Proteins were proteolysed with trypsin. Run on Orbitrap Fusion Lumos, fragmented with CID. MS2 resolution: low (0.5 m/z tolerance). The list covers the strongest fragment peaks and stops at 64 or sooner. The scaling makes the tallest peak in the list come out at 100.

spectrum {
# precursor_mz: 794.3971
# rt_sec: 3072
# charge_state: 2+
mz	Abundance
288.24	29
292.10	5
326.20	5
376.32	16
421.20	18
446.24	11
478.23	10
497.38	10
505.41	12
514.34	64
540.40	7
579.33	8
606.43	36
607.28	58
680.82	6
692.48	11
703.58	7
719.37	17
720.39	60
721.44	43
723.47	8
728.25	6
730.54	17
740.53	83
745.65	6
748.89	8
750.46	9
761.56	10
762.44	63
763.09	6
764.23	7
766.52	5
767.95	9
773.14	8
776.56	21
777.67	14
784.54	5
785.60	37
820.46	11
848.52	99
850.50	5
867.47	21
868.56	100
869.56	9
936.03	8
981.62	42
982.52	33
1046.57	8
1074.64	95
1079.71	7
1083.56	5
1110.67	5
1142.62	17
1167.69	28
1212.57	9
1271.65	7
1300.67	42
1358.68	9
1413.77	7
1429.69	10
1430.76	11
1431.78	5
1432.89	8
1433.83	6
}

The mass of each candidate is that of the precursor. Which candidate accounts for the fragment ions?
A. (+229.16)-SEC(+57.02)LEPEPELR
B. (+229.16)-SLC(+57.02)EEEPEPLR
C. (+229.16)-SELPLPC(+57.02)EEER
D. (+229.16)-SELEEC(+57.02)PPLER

Option A.

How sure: confident
What each peak is: 288.24 [y2] | 446.24 [b2] | 497.38 [y4-NH3] | 514.34 [y4] | 606.43 [b3] | 719.37 [b4] | 723.47 [y6-NH3] | 740.53 [y6] | 785.60 [parent-H2O^2] | 820.46 [a5] | 848.52 [b5] | 1046.57 [a7] | 1074.64 [b7] | 1142.62 [y9] | 1271.65 [y10] | 1300.67 [b9] | 1413.77 [b10]